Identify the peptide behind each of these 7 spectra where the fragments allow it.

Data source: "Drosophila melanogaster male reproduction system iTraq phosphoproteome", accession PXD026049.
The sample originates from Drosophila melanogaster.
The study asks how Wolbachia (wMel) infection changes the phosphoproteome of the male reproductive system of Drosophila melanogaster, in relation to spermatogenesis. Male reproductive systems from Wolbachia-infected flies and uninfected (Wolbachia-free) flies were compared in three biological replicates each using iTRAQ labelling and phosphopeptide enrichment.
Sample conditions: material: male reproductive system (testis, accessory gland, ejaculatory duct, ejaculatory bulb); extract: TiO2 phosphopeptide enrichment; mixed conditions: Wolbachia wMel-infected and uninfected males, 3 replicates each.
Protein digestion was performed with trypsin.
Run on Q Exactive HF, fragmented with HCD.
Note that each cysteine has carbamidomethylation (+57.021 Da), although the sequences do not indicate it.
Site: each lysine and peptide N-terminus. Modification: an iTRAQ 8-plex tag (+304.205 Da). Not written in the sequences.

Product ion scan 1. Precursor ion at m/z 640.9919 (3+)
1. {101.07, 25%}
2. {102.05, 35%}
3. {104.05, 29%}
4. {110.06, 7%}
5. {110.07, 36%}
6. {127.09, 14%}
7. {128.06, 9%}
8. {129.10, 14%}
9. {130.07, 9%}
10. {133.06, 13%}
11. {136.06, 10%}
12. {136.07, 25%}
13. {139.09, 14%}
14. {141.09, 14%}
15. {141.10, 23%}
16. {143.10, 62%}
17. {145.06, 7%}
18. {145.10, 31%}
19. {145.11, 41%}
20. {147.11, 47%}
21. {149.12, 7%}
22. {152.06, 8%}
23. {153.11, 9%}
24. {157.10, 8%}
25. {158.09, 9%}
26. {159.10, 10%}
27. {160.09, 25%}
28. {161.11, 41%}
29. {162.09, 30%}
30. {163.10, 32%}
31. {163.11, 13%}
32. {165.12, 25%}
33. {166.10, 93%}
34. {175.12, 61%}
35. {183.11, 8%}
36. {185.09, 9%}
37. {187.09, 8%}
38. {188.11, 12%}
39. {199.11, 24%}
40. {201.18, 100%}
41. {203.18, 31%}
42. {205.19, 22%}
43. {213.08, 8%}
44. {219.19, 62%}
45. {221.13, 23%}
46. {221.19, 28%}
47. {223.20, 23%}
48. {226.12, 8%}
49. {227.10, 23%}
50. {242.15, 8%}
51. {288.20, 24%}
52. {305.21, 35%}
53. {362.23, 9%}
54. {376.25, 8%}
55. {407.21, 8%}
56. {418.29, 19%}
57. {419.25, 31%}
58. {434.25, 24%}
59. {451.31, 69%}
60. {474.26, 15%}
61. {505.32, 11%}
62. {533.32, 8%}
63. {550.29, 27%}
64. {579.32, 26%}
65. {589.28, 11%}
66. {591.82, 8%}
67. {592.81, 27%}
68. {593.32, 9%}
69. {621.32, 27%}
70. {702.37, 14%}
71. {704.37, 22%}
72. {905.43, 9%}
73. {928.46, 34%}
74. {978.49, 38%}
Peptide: NMALSGDPELDGEIR
ID confidence: highly likely, 90%
Mass error: -1.4 ppm; Bonds covered: 9 of 14
Peak labels:
102.05,Imm-E
104.05,Imm-M
158.09,y1-NH3
175.12,y1
288.20,y2
305.21,cleaved tag
419.25,b1
474.26,y4
550.29,b2
589.28,y5
593.32,a3
621.32,b3
702.37,y6
928.46,y8

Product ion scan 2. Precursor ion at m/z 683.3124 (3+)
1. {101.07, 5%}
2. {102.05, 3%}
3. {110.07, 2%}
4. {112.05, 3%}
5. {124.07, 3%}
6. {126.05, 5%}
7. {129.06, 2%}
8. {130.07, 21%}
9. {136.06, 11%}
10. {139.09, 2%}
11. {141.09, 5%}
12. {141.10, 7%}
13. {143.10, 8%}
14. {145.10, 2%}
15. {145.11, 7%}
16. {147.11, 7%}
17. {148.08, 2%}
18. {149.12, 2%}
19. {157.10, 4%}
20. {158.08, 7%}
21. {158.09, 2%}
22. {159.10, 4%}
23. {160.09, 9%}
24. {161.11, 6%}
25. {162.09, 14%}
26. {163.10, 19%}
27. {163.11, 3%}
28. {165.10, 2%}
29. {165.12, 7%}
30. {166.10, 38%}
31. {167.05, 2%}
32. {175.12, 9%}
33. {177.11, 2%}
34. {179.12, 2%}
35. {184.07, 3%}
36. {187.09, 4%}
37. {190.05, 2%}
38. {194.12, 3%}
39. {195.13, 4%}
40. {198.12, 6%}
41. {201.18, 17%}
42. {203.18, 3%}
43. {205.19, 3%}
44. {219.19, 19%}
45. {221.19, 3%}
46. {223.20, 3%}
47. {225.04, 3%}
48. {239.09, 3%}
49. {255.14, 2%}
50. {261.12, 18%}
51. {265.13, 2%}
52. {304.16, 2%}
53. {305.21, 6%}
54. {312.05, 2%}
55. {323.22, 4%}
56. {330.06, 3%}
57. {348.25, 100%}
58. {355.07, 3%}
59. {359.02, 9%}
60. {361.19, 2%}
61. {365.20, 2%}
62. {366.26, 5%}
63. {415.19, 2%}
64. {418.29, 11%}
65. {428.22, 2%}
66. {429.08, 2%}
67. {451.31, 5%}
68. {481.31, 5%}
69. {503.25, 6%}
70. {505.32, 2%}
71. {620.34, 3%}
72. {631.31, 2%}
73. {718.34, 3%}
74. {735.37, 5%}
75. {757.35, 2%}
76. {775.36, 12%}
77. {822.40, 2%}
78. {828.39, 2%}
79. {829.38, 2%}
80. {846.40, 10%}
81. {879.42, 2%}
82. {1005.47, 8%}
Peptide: ISDDSGGS[Phospho]VAGSQAQER
ID confidence: almost certain, 98%
Mass error: -0.4 ppm; Bonds covered: 13 of 16
Peak labels:
101.07,Imm-Q
102.05,Imm-E
158.09,y1-NH3
175.12,y1
304.16,y2
305.21,cleaved tag
415.19,y3-NH3
418.29,b1
503.25,y4
505.32,b2
620.34,b3
631.31,y5
718.34,y6
735.37,b4
757.35,y7-H2O
775.36,y7
822.40,b5
828.39,y8-H2O
829.38,y8-NH3
846.40,y8
879.42,b6
1005.47,b8-H3PO4

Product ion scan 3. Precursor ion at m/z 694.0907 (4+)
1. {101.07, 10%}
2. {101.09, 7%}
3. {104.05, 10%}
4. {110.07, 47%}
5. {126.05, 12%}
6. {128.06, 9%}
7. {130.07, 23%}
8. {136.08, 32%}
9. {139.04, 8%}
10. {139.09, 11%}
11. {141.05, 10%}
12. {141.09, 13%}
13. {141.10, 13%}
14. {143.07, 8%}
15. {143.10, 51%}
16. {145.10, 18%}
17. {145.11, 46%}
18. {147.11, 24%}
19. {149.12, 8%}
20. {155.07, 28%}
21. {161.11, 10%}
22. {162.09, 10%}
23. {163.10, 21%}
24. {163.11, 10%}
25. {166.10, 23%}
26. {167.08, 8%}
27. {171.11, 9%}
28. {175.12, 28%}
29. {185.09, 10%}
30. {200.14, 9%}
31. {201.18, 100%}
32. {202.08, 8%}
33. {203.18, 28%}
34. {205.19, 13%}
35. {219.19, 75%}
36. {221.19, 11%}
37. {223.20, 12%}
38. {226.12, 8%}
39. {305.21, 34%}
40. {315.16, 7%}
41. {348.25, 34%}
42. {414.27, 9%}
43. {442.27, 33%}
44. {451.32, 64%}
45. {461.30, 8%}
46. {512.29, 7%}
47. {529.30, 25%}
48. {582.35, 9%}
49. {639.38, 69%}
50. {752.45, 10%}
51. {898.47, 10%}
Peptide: HSPSGGASGGGDAS[Phospho]PTSNLLGMK
ID confidence: about even, 55%
Other contenders: HSPSGGAS[Phospho]GGGDASPTSNLLGMK (less likely, 15%); HSPSGGASGGGDASPTS[Phospho]NLLGMK (less likely, 10%); HSPSGGASGGGDASPT[Phospho]SNLLGMK (less likely, 5%)
Peak labels under the best match:
104.05,Imm-M
110.07,Imm-H
202.08,int SGG
305.21,cleaved tag
315.16,int SNL
414.27,a1
442.27,b1
451.32,y1
529.30,b2
582.35,y2
639.38,y3
752.45,y4
898.47,b7

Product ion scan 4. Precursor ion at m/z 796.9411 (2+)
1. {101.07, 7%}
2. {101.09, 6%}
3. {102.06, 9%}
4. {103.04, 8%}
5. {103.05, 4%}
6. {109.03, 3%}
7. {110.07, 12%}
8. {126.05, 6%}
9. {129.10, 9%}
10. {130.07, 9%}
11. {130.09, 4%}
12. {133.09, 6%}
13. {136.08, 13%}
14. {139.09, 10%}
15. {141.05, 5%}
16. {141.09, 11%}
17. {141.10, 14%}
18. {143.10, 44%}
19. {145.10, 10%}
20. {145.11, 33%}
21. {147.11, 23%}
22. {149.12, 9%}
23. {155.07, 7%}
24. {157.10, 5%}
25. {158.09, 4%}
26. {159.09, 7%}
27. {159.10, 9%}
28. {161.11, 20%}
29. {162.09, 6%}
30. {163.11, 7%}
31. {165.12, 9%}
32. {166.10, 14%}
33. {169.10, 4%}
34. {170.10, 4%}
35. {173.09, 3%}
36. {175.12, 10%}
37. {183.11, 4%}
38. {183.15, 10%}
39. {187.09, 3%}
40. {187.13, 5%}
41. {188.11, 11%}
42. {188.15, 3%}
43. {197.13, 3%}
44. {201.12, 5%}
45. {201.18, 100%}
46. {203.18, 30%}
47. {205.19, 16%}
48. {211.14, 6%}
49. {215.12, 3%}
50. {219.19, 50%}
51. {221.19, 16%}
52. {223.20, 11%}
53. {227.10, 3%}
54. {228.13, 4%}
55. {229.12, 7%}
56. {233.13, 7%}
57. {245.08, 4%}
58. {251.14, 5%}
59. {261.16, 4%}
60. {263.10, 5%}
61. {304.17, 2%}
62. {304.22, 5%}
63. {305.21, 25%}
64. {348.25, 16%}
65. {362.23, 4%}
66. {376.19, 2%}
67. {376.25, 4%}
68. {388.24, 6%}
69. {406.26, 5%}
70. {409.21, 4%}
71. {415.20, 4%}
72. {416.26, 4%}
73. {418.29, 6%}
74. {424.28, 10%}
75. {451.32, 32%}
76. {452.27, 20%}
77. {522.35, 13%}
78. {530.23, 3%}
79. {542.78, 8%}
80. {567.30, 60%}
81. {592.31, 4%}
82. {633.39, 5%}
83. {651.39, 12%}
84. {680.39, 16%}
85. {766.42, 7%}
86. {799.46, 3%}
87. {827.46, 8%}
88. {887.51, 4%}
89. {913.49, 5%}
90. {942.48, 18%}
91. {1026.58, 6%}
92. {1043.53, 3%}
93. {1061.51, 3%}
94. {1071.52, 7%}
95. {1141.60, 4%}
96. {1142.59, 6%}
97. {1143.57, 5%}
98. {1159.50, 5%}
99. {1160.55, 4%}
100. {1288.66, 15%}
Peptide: FDLFDEAK
ID confidence: almost certain, 99%
Mass error: -1.9 ppm; Bonds covered: 7 of 7
Peak labels:
102.06,Imm-E
305.21,cleaved tag
424.28,a1
451.32,y1
452.27,b1
522.35,y2
567.30,b2
633.39,y3-H2O
651.39,y3
680.39,b3
766.42,y4
799.46,a4
827.46,b4
913.49,y5
942.48,b5
1026.58,y6
1043.53,a6
1071.52,b6
1141.60,y7

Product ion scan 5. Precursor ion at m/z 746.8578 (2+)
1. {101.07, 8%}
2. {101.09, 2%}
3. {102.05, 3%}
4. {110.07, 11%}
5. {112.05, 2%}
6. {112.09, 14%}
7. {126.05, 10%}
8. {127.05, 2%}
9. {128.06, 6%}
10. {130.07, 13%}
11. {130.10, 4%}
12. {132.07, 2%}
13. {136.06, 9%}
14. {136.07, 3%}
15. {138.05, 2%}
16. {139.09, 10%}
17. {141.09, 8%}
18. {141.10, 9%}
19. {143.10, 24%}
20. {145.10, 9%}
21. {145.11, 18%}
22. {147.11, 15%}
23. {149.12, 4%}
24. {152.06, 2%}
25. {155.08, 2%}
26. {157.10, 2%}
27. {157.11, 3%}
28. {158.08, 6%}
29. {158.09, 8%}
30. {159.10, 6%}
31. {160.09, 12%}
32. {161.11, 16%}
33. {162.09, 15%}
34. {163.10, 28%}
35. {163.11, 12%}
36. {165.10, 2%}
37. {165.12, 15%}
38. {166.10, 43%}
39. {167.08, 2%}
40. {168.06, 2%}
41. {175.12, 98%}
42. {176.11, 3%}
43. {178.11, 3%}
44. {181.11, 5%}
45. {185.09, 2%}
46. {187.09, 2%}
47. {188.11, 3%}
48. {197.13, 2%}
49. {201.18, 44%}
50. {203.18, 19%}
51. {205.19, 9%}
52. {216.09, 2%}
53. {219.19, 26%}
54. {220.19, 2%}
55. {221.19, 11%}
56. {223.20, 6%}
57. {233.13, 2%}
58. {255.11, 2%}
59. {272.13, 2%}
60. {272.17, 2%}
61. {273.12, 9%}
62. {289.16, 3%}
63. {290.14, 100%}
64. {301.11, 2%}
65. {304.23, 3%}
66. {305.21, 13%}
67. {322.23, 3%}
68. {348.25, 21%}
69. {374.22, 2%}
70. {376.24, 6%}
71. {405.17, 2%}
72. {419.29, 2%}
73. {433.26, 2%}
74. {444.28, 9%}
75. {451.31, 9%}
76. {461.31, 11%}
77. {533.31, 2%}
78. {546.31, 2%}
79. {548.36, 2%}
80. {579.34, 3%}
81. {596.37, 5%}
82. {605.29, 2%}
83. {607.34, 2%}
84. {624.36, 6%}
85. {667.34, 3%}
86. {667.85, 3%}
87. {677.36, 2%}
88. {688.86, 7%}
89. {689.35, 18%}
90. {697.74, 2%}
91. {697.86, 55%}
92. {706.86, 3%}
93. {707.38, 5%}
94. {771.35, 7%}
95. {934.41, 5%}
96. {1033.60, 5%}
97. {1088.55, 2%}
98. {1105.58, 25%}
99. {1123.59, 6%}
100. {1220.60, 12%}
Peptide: RYPS[Phospho]TVDDR
ID confidence: highly likely, 95%
Mass error: -1.0 ppm; Bonds covered: 6 of 8
Peak labels:
112.09,Imm-R-NH3
136.07,Imm-Y
157.11,y1-H2O
158.09,y1-NH3
175.12,y1
272.13,y2-H2O
273.12,y2-NH3
290.14,y2
405.17,y3
461.31,b1
596.37,a2
605.29,y5
607.34,b2-NH3
624.36,b2
697.86,precursor-H3PO4++
771.35,y7-H3PO4
934.41,y8-H3PO4
1088.55,b6
1105.58,b7-H3PO4
1220.60,b8-H3PO4

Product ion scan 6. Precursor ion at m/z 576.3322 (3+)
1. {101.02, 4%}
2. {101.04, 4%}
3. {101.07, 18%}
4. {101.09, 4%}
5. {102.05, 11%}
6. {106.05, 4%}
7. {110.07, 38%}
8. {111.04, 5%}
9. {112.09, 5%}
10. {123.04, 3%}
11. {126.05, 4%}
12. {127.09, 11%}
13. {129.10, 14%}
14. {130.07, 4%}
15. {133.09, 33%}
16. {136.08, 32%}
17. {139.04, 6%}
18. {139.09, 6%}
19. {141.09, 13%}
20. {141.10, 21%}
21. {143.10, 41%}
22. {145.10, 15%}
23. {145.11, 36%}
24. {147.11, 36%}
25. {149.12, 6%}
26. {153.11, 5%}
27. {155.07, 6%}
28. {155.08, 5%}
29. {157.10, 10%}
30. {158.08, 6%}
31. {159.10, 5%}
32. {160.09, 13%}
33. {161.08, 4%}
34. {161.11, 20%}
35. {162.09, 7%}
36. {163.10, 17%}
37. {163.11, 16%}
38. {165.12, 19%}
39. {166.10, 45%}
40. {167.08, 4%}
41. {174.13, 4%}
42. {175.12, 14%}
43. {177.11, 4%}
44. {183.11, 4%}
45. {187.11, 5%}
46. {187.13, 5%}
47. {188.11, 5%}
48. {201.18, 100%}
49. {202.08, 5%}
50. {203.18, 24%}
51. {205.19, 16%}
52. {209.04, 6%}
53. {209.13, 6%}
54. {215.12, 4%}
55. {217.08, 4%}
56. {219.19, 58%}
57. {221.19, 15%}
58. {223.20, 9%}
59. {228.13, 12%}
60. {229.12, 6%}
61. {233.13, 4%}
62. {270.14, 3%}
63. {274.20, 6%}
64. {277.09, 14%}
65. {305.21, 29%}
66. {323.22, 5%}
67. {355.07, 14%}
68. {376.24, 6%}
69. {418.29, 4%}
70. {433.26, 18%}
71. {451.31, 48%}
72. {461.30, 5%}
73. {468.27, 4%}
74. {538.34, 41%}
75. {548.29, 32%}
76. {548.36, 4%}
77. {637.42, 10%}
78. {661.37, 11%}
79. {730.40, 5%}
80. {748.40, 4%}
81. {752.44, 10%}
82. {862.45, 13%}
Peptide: QDLSNLDVSK
ID confidence: almost certain, 99%
Mass error: +1.5 ppm; Bonds covered: 9 of 9
Peak labels:
101.07,Imm-Q
305.21,cleaved tag
433.26,b1
451.31,y1
538.34,y2
548.29,b2
637.42,y3
661.37,b3
730.40,b4-H2O
748.40,b4
752.44,y4
862.45,b5

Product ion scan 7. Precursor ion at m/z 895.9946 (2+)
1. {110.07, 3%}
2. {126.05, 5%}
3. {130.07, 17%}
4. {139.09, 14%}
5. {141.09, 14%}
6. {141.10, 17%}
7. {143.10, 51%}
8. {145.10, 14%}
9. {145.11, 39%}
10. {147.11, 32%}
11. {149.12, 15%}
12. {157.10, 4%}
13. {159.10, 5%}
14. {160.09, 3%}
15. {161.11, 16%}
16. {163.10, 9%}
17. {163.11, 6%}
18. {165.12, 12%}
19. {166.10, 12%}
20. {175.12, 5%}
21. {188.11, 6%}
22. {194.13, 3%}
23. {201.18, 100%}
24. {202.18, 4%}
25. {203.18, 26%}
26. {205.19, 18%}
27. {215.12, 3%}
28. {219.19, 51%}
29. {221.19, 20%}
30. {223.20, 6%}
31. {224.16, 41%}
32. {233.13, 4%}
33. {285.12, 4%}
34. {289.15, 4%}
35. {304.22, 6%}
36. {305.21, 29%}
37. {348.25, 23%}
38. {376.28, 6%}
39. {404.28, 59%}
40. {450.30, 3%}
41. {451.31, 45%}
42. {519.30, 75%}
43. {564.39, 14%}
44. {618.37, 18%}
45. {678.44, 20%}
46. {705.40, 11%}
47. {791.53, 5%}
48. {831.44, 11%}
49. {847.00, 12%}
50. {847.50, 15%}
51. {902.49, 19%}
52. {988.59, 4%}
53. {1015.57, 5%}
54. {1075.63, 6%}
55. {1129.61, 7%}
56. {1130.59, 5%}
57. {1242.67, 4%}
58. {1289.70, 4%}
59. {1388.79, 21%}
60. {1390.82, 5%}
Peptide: VDVSGS[Phospho]AINIK
ID confidence: almost certain, 98%
Mass error: -3.0 ppm; Bonds covered: 7 of 10
Peak labels:
376.28,a1
404.28,b1
451.31,y1
519.30,b2
564.39,y2
618.37,b3
678.44,y3
705.40,b4
831.44,b6-H3PO4
847.00,precursor-H3PO4++
847.50,precursor-H3PO4++ M+1
988.59,y7-H3PO4
1075.63,y8-H3PO4
1129.61,b9-H3PO4